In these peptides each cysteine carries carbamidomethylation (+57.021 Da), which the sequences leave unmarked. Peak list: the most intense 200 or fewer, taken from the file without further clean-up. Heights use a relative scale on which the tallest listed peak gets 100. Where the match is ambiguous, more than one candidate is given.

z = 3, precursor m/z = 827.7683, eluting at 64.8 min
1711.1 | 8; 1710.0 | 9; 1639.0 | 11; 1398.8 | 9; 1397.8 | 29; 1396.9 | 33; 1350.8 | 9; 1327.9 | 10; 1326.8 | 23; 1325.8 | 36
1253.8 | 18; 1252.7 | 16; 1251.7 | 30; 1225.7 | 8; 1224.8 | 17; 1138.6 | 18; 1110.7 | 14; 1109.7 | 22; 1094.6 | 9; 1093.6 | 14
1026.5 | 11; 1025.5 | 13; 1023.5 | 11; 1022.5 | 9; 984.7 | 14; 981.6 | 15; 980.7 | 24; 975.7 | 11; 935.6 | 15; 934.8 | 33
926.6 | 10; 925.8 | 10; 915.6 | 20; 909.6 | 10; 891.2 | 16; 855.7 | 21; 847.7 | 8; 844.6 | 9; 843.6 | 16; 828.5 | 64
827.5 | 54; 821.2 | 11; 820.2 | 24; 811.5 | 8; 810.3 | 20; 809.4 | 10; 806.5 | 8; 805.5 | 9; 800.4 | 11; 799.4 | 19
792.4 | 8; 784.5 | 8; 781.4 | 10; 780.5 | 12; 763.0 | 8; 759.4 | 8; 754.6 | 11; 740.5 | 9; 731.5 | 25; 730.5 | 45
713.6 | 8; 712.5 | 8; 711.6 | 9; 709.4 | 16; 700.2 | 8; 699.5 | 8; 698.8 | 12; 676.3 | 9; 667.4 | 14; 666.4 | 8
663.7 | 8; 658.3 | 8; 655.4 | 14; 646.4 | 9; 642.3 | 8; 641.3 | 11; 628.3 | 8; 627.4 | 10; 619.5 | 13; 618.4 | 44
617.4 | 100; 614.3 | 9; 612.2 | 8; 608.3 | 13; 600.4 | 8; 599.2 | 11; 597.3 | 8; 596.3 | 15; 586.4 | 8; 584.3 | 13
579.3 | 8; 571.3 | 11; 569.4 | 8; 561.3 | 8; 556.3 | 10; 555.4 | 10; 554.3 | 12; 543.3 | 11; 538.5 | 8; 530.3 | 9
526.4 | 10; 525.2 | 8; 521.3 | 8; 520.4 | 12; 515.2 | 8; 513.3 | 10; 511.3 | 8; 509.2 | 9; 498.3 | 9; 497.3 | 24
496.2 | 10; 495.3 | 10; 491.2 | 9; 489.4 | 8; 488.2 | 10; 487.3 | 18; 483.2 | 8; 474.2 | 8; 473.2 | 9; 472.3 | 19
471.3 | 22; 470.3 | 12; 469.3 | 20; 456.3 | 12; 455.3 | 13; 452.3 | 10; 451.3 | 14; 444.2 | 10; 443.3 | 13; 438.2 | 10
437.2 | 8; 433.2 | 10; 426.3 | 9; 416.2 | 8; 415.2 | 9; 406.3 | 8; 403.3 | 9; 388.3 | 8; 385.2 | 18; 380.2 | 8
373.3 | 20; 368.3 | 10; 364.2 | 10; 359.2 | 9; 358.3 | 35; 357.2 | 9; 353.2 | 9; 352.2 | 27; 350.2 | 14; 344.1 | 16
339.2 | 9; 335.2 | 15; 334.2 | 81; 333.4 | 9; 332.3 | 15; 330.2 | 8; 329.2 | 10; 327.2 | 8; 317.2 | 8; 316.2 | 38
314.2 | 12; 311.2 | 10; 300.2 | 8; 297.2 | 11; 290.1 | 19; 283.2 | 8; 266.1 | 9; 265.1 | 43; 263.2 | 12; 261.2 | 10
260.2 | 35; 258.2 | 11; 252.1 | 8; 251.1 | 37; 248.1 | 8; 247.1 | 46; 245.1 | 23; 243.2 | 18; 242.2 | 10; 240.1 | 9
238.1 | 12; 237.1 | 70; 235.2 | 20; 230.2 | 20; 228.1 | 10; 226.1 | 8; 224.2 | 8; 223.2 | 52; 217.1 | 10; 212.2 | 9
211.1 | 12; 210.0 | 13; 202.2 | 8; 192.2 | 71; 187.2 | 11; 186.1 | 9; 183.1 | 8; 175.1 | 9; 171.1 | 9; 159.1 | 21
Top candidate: YTSYVSAANQATDEHILPFLLK
Estimated confidence: very high
Close rivals: none found
Elemental formula: C114H173N27O35 | Calculated monoisotopic mass: 2480.2587 Da | Mass error: +9.8 ppm | Explained intensity: 32% | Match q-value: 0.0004 | Protein: Uncharacterized protein (Tb10.389.1160, Q388Z1) | Residues: 803-824 | Protein's organism: Trypanosoma brucei | Measured neutral mass: 2480.283 Da | Order not shown by the fragments: Y1-T2, L21-K22
Fragment assignments: y5 (617.4) | b3-H2O (334.2) | a2 (237.1) | b2-H2O (247.1) | y6 (730.5) | y5 iso1 (618.4) | b2 (265.1) | y11 (1325.8) | y2 (260.2) | y12 (1396.9) | y17 2+ (934.8) | y12 iso1 (1397.8) | b3 (352.2) | y6 iso1 (731.5) | y8 (980.7) | y14 2+ or b15 2+ (820.2) | y11 iso1 (1326.8) | y9 (1109.7) | y15 2+ (855.7) | y3 (373.3) | y2-NH3 (243.2) | y10 (1224.8) | y16 2+ (891.2) | y7 (843.6) | b5-H2O (596.3) | y9 iso1 (1110.7) | y4 (520.4) | y14 (1639.0) | y2-H2O (242.2) | b5 (614.3) | b3 iso1 (353.2) | y7 iso1 (844.6) | y15 (1710.0) | y10 iso1 (1225.7) | y13 2+ (763.0) | a5 (586.4) | b4 (515.2) | y11 2+ (663.7) | y15 iso1 (1711.1)

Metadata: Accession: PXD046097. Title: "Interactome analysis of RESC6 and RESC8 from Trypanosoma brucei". Source organism: Trypanosoma brucei. Conditions of this sample: strain: procyclic form 29-13; material: mitochondrial extract; extract: streptavidin pulldown of biotinylated proteins; genotype: RESC8-TurboID, RESC14 RNAi. Proteins were proteolysed with trypsin. The spectra come from Orbitrap Fusion Lumos, and fragmentation was by HCD. Expect fragment mass errors of up to 0.5 m/z.